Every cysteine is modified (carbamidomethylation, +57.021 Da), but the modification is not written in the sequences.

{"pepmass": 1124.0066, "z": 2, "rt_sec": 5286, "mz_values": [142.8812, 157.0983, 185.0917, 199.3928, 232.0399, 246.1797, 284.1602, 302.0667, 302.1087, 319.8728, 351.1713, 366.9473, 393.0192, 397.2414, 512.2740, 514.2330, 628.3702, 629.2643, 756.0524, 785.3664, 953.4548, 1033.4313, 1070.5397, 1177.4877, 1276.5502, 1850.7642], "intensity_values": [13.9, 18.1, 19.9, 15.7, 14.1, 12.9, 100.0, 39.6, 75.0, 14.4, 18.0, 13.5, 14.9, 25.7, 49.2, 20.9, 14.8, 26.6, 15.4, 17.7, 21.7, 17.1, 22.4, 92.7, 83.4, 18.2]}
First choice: SPVLDGSESVVGSFEQDYM(+15.99)GK - very strong, 99%
Modified residues: oxidation on M19; Molecular formula: C96H147N23O37S; Theoretical neutral mass: 2246.0049 Da; Precursor mass error: -2.8 ppm; Share of listed intensity explained: 69%; Residues the ladder does not order: S1-P2, G6-E8, S9-V10, G12-S13, F14-Q16, M19-K21
Annotated peaks: {"a2": 157.0983, "b2": 185.0917, "b3": 284.1602, "y3": 351.1713, "b4": 397.2414, "b5": 512.2740, "y4": 514.2330, "y5": 629.2643, "b8": 785.3664, "b10-18": 953.4548, "y8": 1033.4313, "b11": 1070.5397, "y10": 1177.4877, "y11": 1276.5502, "y17": 1850.7642}

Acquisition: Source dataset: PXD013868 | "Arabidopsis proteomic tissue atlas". Species sampled: Arabidopsis thaliana. Conditions of this sample: strain: Columbia-0; genotype: wild type. Proteolysis: trypsin. Note that the data were acquired on Q Exactive HF with HCD fragmentation.